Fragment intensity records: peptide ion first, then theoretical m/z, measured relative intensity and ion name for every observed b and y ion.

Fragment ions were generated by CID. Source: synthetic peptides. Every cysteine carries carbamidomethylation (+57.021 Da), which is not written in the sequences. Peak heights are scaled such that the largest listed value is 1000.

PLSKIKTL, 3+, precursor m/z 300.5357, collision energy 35
	(132.102 296) [y1]
	(211.144 259) [b2]
	(213.639 148) [b4^2+]
	(233.150 74) [y2]
	(237.668 519) [y4^2+]
	(270.181 148) [b5^2+]
	(334.229 333) [b6^2+]
	(345.231 296) [y6^2+]
	(361.245 370) [y3]
	(384.753 556) [b7^2+]
	(401.773 1000) [y7^2+]
	(426.271 222) [b4]
	(474.329 148) [y4]

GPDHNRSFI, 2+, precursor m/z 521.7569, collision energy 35
	(270.108 50) [b3]
	(279.170 40) [y2]
	(339.159 40) [b6^2+]
	(366.202 10) [y3]
	(382.675 80) [b7^2+]
	(387.206 520) [y6^2+]
	(407.167 80) [b4]
	(444.720 120) [y7^2+]
	(456.210 1000) [b8^2+]
	(493.246 110) [y8^2+]
	(636.346 260) [y5]
	(677.311 50) [b6]
	(764.343 40) [b7]
	(773.405 170) [y6]
	(888.432 70) [y7]
	(911.412 30) [b8]

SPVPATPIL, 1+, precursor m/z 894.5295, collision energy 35
	(284.160 30) [b3]
	(342.239 200) [y3]
	(443.286 70) [y4]
	(452.250 50) [b5]
	(553.298 520) [b6]
	(611.376 1000) [y6]
	(650.351 20) [b7]
	(710.445 100) [y7]
	(763.435 240) [b8]

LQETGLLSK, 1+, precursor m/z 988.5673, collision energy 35
	(347.229 230) [y3]
	(371.193 110) [b3]
	(460.313 170) [y4]
	(472.240 80) [b4]
	(517.334 380) [y5]
	(529.262 110) [b5]
	(618.382 1000) [y6]
	(642.346 580) [b6]
	(747.425 790) [y7]
	(755.430 480) [b7]
	(842.462 290) [b8]
	(875.483 100) [y8]

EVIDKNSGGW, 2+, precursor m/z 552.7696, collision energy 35
	(205.097 240) [y1]
	(229.118 220) [b2]
	(262.119 170) [y2]
	(319.140 150) [y3]
	(342.202 50) [b3]
	(382.172 10) [y7^2+]
	(393.703 30) [b7^2+]
	(406.172 110) [y4]
	(438.714 1000) [y8^2+]
	(450.725 30) [b9^2+]
	(457.229 30) [b4]
	(488.248 40) [y9^2+]
	(520.215 200) [y5]
	(585.324 10) [b5]
	(648.310 290) [y6]
	(699.367 20) [b6]
	(763.337 800) [y7]
	(786.399 60) [b7]
	(843.421 50) [b8]
	(876.421 440) [y8]
	(900.442 100) [b9]
	(975.489 10) [y9]

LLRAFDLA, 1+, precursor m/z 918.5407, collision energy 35
	(383.277 30) [b3]
	(601.382 20) [b5]
	(692.373 20) [y6]
	(716.409 1000) [b6]
	(829.493 90) [b7]

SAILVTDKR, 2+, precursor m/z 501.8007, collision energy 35
	(159.076 30) [b2]
	(175.119 100) [y1]
	(272.160 340) [b3]
	(303.214 1000) [y2]
	(309.682 30) [y5^2+]
	(366.224 200) [y6^2+]
	(385.245 220) [b4]
	(418.241 70) [y3]
	(422.766 490) [y7^2+]
	(458.285 60) [y8^2+]
	(484.313 290) [b5]
	(519.289 380) [y4]
	(585.361 40) [b6]
	(618.357 600) [y5]
	(700.388 330) [b7]
	(731.441 480) [y6]
	(844.525 60) [y7]

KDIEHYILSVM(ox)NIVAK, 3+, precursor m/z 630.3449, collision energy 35
	(218.150 60) [y2]
	(244.129 20) [b2]
	(272.676 20) [y5^2+]
	(312.161 30) [b5^2+]
	(317.218 80) [y3]
	(346.194 30) [y6^2+]
	(357.213 30) [b3]
	(393.693 200) [b6^2+]
	(395.728 70) [y7^2+]
	(430.302 40) [y4]
	(439.244 130) [y8^2+]
	(450.235 670) [b7^2+]
	(486.256 50) [b4]
	(495.786 110) [y9^2+]
	(506.777 730) [b8^2+]
	(544.345 160) [y5]
	(550.293 270) [b9^2+]
	(552.328 60) [y10^2+]
	(599.827 290) [b10^2+]
	(623.315 180) [b5]
	(673.345 120) [b11^2+]
	(691.381 400) [y6]
	(702.389 50) [y12^2+]
	(730.366 80) [b12^2+]
	(766.911 20) [y13^2+]
	(786.378 290) [b6]
	(790.449 230) [y7]
	(823.453 110) [y14^2+]
	(836.442 320) [b14^2+]
	(871.961 300) [b15^2+]
	(877.481 1000) [y8]
	(880.966 400) [y15^2+]
	(899.462 170) [b7]
	(990.565 490) [y9]
	(1012.546 100) [b8]
	(1099.578 30) [b9]
	(1103.649 80) [y10]
	(1266.713 10) [y11]

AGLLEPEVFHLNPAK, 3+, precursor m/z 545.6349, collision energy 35
	(242.150 100) [b3]
	(355.234 70) [b4]
	(484.277 100) [b5]
	(527.788 20) [y9^2+]
	(576.314 430) [y10^2+]
	(640.835 690) [y11^2+]
	(679.389 20) [y6]
	(697.377 1000) [y12^2+]
	(753.919 80) [y13^2+]
	(782.430 80) [y14^2+]

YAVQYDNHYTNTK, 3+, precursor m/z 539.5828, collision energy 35
	(235.108 250) [b2]
	(334.176 60) [b3]
	(439.212 110) [y7^2+]
	(462.235 230) [b4]
	(463.251 20) [y4]
	(496.725 40) [y8^2+]
	(578.257 200) [y9^2+]
	(625.298 30) [b5]
	(626.314 30) [y5]
	(642.286 460) [y10^2+]
	(691.820 1000) [y11^2+]
	(727.339 400) [y12^2+]
	(740.325 20) [b6]
	(1155.506 10) [y9]

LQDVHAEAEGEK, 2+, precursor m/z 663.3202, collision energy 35
	(242.150 140) [b2]
	(333.177 170) [y3]
	(357.177 320) [b3]
	(435.701 100) [y8^2+]
	(456.245 70) [b4]
	(462.219 60) [y4]
	(485.235 110) [y9^2+]
	(525.746 10) [b10^2+]
	(533.257 240) [y5]
	(542.749 360) [y10^2+]
	(593.304 230) [b5]
	(606.778 140) [y11^2+]
	(733.336 590) [y7]
	(793.384 140) [b7]
	(864.421 70) [b8]
	(870.395 1000) [y8]
	(969.464 270) [y9]
	(993.464 190) [b9]
	(1050.485 30) [b10]
	(1084.491 610) [y10]
	(1179.528 120) [b11]